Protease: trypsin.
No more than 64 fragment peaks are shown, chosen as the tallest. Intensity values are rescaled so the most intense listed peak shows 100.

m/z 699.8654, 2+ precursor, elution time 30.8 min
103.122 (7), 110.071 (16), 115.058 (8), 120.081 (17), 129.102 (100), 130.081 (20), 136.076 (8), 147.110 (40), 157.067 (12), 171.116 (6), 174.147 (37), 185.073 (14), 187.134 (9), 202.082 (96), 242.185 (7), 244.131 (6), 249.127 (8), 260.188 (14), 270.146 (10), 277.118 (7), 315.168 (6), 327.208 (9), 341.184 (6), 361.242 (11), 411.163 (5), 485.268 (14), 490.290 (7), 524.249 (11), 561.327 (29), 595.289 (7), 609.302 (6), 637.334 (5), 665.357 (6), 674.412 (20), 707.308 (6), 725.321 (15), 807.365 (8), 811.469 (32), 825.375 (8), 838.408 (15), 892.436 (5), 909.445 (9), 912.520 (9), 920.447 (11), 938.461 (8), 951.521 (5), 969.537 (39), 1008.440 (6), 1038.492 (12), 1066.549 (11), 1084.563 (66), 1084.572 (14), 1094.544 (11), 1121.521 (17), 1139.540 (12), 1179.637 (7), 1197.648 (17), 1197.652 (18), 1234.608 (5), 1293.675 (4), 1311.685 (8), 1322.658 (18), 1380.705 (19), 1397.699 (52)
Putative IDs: {"SNIDGTHIAETLK": 0.50, "SNIDGTHLAETLK": 0.50}
The I/L forms fit the peaks equally well.
Fragment annotation (top candidate):
- 147.110: y1
- 361.242: y3
- 490.290: y4
- 561.327: y5
- 674.412: y6
- 811.469: y7
- 912.520: y8
- 969.537: y9
- 485.268: y9^2
- 1084.563: y10
- 1197.648: y11
- 1311.685: y12
- 202.082: b2
- 315.168: b3
- 725.321: b7
- 838.408: b8
- 909.445: b9
- 1038.492: b10
- 1139.540: b11
- 129.102: y1-18
- 242.185: y2-18
- 951.521: y9-18
- 1066.549: y10-18
- 1179.637: y11-18
- 1293.675: y12-18
- 707.308: b7-18
- 1121.521: b11-18
- 1234.608: b12-18
- 411.163: DGTH internal
- 110.071: imm. H